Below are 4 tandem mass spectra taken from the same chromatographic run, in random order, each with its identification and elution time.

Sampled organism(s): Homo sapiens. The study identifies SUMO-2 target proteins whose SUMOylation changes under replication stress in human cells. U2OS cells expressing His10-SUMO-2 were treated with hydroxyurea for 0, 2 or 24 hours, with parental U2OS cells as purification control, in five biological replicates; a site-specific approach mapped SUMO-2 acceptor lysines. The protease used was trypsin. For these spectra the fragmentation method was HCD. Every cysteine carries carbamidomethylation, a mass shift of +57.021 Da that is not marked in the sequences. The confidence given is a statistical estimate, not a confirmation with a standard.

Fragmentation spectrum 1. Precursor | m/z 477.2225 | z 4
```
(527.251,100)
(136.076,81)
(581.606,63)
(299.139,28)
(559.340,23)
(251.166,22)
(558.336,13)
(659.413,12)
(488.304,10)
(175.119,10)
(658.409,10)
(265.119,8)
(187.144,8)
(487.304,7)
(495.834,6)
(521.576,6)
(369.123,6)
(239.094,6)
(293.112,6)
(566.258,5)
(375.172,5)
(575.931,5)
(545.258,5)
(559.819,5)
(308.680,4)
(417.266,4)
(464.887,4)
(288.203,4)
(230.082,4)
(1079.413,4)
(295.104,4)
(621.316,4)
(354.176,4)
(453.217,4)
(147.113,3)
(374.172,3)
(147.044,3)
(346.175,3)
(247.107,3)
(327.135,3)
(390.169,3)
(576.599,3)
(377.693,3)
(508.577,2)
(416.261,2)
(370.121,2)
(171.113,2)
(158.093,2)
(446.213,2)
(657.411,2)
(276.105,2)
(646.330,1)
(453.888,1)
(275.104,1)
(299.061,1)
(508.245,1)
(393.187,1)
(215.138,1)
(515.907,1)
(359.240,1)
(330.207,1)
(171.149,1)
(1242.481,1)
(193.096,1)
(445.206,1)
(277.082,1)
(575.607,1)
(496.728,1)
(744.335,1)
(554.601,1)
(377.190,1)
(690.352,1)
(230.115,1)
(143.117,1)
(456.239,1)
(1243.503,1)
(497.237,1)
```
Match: YYGYRNPSCEDGRLR
Match confidence: near certain
Labelled peaks: imm. Y at 136.076; y1-NH3 at 158.093; y1 at 175.119; y4++ at 251.166; y2 at 288.203; a2 at 299.139; y5++ at 308.680; b2 at 327.135; internal GYR at 377.190; y7++ at 453.217; y11+++ at 453.888; y8++ at 496.728; y12+++ at 508.245; y12+++ isotope at 508.577; y13+++ at 527.251; y9++ at 545.258; y14+++ at 581.606
Recorded at 33.0 min

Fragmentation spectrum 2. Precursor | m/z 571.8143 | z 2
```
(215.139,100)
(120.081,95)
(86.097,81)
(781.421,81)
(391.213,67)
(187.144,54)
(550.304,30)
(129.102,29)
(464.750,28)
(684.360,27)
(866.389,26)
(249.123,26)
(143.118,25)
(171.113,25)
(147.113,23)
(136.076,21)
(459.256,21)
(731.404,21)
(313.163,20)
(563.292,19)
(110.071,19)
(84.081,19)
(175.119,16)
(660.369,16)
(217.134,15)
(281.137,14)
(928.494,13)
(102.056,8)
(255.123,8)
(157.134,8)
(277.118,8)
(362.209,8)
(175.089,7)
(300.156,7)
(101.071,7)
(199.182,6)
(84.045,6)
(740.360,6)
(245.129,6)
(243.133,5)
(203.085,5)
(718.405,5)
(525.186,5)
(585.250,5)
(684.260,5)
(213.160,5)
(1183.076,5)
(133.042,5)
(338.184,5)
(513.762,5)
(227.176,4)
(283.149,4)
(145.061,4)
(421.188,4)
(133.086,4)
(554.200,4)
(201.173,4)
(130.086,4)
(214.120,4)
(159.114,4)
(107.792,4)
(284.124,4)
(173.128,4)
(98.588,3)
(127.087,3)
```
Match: TLFPPQPQSK
Match confidence: near certain
Labelled peaks: imm. Q-NH3 at 84.045; imm. K-NH3 at 84.081; imm. L/I at 86.097; imm. Q at 101.071; imm. F at 120.081; y1-H2O at 129.102; y1-NH3 at 130.086; y1 at 147.113; a2 at 187.144; b2 at 215.139; internal FP-CO at 217.134; internal FP at 245.129; b3 at 362.209; y7++ at 391.213; b4 at 459.256; y8++ at 464.750; precursor-NH3++ at 563.292; b6 at 684.360; b7 at 781.421; y8 at 928.494
Recorded at 45.8 min

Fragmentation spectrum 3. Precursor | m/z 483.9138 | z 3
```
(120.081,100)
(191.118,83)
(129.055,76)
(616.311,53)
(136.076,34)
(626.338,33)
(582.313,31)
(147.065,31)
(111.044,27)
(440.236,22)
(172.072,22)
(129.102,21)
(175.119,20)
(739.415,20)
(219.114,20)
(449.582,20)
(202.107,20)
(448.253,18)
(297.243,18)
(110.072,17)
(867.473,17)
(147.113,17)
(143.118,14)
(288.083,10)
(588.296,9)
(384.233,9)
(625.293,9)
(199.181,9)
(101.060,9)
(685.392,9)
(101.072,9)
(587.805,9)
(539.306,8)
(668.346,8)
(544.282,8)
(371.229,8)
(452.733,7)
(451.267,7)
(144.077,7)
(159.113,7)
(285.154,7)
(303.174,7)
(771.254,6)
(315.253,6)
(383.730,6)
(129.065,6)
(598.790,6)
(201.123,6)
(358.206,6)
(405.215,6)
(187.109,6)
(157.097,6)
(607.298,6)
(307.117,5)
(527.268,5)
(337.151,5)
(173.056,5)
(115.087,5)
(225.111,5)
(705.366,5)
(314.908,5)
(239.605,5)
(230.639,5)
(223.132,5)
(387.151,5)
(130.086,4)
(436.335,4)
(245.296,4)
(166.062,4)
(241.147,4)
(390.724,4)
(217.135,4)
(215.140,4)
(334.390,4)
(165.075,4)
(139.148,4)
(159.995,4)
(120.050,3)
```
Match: AFGSGYQLSVHQR
Match confidence: near certain
Labelled peaks: imm. Q at 101.072; imm. H at 110.072; imm. F at 120.081; imm. Y at 136.076; internal SV-CO at 159.113; y1 at 175.119; internal SV at 187.109; a2 at 191.118; internal LS at 201.123; b2 at 219.114; y2 at 303.174; internal YQL at 405.215; y3 at 440.236; y4 at 539.306; y9++ at 544.282; y10++ at 587.805; y11-H2O++ at 607.298; y11++ at 616.311; y5 at 626.338; y6 at 739.415; y7 at 867.473
Recorded at 44.3 min

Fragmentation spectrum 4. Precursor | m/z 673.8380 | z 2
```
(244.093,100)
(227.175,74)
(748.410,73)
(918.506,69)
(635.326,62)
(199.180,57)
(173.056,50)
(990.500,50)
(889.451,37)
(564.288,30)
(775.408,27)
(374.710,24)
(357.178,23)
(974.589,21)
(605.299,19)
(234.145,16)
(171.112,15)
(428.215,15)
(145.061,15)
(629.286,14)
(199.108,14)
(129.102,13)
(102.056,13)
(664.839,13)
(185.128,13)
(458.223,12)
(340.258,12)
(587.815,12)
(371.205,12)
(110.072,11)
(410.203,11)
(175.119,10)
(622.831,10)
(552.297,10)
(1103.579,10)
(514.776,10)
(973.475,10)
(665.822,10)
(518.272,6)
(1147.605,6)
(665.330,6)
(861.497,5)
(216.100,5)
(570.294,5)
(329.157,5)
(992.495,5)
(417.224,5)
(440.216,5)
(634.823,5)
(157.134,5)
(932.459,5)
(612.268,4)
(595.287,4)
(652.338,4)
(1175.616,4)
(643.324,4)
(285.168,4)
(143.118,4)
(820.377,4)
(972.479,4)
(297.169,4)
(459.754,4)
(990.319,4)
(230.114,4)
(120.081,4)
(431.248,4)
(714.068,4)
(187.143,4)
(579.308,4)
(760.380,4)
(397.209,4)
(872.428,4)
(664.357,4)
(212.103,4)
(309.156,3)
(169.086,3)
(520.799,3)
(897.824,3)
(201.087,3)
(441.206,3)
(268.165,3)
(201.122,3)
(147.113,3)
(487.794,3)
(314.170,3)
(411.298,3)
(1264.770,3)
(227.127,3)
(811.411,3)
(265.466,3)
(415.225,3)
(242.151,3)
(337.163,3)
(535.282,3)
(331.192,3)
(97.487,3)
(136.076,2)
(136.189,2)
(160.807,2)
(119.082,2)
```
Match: (carb)-EALTNGLSFHSK
Match confidence: near certain
Labelled peaks: imm. E at 102.056; imm. H at 110.072; imm. F at 120.081; y1-H2O at 129.102; a1 at 145.061; y1 at 147.113; b1 at 173.056; a2 at 216.100; y2 at 234.145; b2 at 244.093; b3 at 357.178; y3 at 371.205; b4-H2O at 440.216; b4 at 458.223; y4 at 518.272; y10++ at 552.297; y11-NH3++ at 579.308; y11++ at 587.815; y5 at 605.299; b6-NH3 at 612.268; b6 at 629.286; precursor-H2O++ at 664.839; precursor-NH3++ at 665.330; y7 at 775.408; y8-NH3 at 872.428; y8 at 889.451; y9-H2O at 972.479; y9-NH3 at 973.475; y9 at 990.500; y10 at 1103.579
Recorded at 63.3 min